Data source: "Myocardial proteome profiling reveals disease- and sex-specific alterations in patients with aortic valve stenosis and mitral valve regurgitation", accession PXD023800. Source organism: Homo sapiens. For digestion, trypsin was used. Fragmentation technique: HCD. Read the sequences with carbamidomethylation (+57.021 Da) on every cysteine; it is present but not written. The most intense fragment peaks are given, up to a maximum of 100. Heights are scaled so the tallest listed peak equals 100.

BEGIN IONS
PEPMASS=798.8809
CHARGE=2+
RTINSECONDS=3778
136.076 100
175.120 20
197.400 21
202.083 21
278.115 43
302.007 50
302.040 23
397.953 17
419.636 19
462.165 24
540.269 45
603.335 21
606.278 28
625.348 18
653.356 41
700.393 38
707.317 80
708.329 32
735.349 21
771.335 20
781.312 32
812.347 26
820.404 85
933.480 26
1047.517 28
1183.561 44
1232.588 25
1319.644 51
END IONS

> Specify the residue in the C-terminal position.
K, that is, lysine.

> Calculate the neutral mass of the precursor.
Neutral mass = 2 × (m/z − 1.00728) = 1595.747 Da.

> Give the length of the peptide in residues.
Its length is 14 residues.

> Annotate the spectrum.
606.278 y5; 707.317 y6 +T; 820.404 y7 +I; 933.480 y8 +I; 1047.517 y9 +N; 1232.588 y11 +NA; 1319.644 y12 +S; 278.115 b2 +YN; 708.329 y13-H2O^2; 462.165 b4-NH3; 202.083 int NS; 136.076 imm. Y

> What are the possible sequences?
YNSNANIITTEDNK (prob. 99%)

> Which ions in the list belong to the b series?
b2.

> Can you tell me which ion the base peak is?
Peak at m/z 136.076, assigned imm. Y: the immonium ion of tyrosine.